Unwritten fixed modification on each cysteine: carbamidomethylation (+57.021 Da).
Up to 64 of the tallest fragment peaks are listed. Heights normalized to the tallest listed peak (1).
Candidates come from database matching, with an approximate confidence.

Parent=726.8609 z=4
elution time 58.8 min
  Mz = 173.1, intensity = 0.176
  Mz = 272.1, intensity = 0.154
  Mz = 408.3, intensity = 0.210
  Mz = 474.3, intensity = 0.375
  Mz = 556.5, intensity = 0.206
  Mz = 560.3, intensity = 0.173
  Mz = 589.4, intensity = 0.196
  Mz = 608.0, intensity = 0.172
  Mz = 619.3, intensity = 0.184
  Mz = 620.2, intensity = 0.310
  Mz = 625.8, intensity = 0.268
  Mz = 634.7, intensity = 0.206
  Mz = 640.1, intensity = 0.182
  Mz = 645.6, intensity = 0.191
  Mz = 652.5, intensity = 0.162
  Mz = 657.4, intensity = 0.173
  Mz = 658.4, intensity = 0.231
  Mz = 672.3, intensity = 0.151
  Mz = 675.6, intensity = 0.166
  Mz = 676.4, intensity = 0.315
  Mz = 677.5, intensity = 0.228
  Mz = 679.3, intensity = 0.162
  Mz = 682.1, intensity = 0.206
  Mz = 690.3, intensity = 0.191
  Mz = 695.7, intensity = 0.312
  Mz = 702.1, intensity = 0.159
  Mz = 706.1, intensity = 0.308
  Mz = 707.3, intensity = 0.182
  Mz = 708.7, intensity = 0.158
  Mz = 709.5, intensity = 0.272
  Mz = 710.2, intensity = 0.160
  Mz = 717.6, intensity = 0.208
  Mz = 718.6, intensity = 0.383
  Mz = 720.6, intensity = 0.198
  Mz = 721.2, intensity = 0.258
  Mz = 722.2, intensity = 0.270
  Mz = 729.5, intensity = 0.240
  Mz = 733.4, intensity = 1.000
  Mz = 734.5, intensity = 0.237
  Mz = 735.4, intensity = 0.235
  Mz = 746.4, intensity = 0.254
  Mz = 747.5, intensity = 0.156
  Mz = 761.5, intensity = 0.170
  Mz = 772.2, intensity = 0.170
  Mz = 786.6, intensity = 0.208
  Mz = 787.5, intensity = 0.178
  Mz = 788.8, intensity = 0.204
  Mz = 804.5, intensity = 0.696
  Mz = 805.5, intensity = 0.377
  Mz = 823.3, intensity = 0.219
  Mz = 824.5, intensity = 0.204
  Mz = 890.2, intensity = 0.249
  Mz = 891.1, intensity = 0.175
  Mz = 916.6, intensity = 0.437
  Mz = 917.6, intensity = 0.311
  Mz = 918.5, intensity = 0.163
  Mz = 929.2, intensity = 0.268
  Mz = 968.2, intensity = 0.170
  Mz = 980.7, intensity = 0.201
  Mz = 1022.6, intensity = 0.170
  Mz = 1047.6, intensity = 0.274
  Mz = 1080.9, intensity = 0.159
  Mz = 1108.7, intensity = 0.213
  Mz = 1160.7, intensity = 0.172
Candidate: TASQSSLAPTGDNNSKVESIIAGSDTTPR
Confidence: probable
Mods: none; Elemental formula: C118H198N36O49; Monoisotopic mass: 2903.4108 Da; Precursor error: +1.3 ppm; Cleavages seen: 8 of 28; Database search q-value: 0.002; Stretches of unproven order: T1-A2, S3-A8, P9-I21, P28-R29
Peak identities: 173.1: b2, 272.1: y2, 474.3: y4, 589.4: y5, 657.4: b7-H2O, 658.4: b7-NH3 or y6-H2O, 676.4: y6, 733.4: y7, 734.5: y7 13C, 746.4: b8, 747.5: b8 13C, 804.5: y8, 805.5: y8 13C, 916.6: a10

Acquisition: The biological material was derived from Toxoplasma gondii. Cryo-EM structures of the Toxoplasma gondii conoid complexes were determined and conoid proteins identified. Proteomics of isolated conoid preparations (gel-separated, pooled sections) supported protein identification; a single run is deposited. The sample was digested using trypsin. Tandem mass spectra were obtained on Orbitrap Eclipse. Fragment m/z values are accurate only to about 0.5.